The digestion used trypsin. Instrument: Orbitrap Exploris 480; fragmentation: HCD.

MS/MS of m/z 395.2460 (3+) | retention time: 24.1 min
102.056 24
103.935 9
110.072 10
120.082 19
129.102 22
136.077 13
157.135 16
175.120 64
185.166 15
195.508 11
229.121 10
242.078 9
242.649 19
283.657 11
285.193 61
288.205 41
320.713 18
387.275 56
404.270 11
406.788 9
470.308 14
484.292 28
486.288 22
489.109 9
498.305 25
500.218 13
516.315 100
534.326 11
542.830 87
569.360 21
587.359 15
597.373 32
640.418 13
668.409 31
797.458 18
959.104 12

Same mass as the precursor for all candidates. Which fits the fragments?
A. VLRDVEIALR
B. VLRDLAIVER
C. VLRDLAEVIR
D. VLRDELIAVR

C

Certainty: near certain, 99%
Matched peaks: 102.06 = E immonium, 175.12 = y1+, 185.17 = a2+, 229.12 = int(DL), 242.65 = b4++, 288.21 = y2+, 387.28 = y3+, 484.29 = b4+, 486.29 = y8++, 498.31 = y4-H2O+, 516.32 = y4+, 542.83 = y9++, 587.36 = y5+, 597.37 = b5+, 640.42 = a6+, 668.41 = b6+, 797.46 = b7+